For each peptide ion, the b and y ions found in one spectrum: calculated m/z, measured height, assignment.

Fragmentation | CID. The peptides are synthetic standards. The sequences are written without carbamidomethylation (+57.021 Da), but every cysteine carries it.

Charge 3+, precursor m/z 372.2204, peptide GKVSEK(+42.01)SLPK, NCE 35
143.100 1 b(3)++
147.113 3 y(1)
186.124 6 b(2)
186.616 5 b(4)++
222.644 2 y(4)++
244.166 17 y(2)
251.137 2 b(5)++
285.192 5 b(3)
307.697 7 y(5)++
336.190 15 b(6)++
357.250 21 y(3)
379.706 4 b(7)++
415.735 7 y(7)++
444.282 24 y(4)
465.269 11 y(8)++
484.774 7 b(9)++
501.267 100 b(5)
529.316 1 y(9)++
614.387 3 y(5)
758.404 1 b(7)

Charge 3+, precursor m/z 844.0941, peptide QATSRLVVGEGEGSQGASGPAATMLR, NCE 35
288.203 5 y(2)
329.188 1 b(6)++
380.213 4 y(7)++
408.723 2 y(8)++
419.243 12 y(3)
452.239 3 y(9)++
456.767 2 b(9)++
487.758 2 y(10)++
516.269 2 y(11)++
520.291 38 y(4)
521.288 12 b(10)++
544.284 3 b(5)
549.799 2 b(11)++
580.298 12 y(12)++
591.328 21 y(5)
614.320 5 b(12)++
623.814 7 y(13)++
642.831 5 b(13)++
652.325 12 y(14)++
657.368 8 b(6)
662.365 4 y(6)
686.347 7 b(14)++
716.846 5 y(15)++
745.357 35 y(16)++
750.376 40 b(15)++
756.436 48 b(7)
759.418 66 y(7)
778.887 27 b(16)++
814.405 84 b(17)++
816.440 100 y(8)
838.389 9 y(18)++
855.505 60 b(8)
857.921 16 b(18)++
886.432 36 b(19)++
887.923 34 y(19)++
903.472 95 y(9)
912.526 5 b(9)
934.958 2 b(20)++
937.457 5 y(20)++
970.477 15 b(21)++
974.509 26 y(10)
993.999 3 y(21)++
1005.996 42 b(22)++
1031.530 76 y(11)
1041.569 22 b(10)
1056.519 14 b(23)++
1072.050 4 y(22)++
1098.590 5 b(11)
1115.566 6 y(23)++
1122.040 7 b(24)++
1159.589 14 y(12)
1166.090 6 y(24)++
1178.582 12 b(25)++
1201.608 1 y(25)++
1227.633 10 b(12)
1246.621 4 y(13)
1284.654 5 b(13)
1303.642 10 y(14)
1371.686 7 b(14)
1432.685 1 y(15)
1489.706 2 y(16)
1499.745 3 b(15)
1771.857 1 b(19)

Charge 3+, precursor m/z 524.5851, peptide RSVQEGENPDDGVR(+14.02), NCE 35
189.135 2 y(1)
244.140 3 b(2)
288.203 1 y(2)
300.659 6 b(5)++
329.169 6 b(6)++
336.669 100 y(6)++
343.209 8 b(3)
345.224 7 y(3)
393.691 74 y(7)++
450.712 58 b(8)++
458.212 4 y(8)++
460.251 21 y(4)
471.267 22 b(4)
486.723 6 y(9)++
499.239 6 b(9)++
551.244 4 y(10)++
556.752 3 b(10)++
575.278 10 y(5)
600.310 14 b(5)
614.265 6 b(11)++
615.273 2 y(11)++
642.776 2 b(12)++
657.331 9 b(6)
672.331 74 y(6)
692.310 3 b(13)++
786.374 39 y(7)
900.417 26 b(8)
915.417 1 y(8)

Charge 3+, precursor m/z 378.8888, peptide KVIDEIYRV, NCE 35
118.086 1 y(1)
219.129 6 y(3)++
228.171 1 b(2)
274.187 3 y(2)
275.671 11 y(4)++
293.166 5 b(5)++
340.192 1 y(5)++
341.255 11 b(3)
349.708 33 b(6)++
431.239 3 b(7)++
437.251 100 y(3)
456.282 3 b(4)
509.290 4 b(8)++
550.335 7 y(4)
585.324 50 b(5)
698.408 3 b(6)

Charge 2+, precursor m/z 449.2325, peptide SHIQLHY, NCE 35
182.081 12 y(1)
225.098 85 b(2)
319.140 18 y(2)
338.182 34 b(3)
358.696 97 b(6)++
405.716 29 y(6)++
432.224 15 y(3)
466.241 8 b(4)
560.283 25 y(4)
579.325 24 b(5)
673.367 100 y(5)
716.384 14 b(6)

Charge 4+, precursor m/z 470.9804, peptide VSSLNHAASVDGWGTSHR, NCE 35
187.108 5 b(2)
400.694 3 y(7)++
415.199 2 y(12)+++
458.207 6 y(8)++
460.885 1 y(13)+++
498.899 5 y(14)+++
536.594 4 y(15)+++
551.257 3 y(10)++
557.279 3 y(5)
565.605 100 y(16)+++
569.601 2 b(17)+++
586.776 5 y(11)++
594.615 79 y(17)+++
622.294 2 y(12)++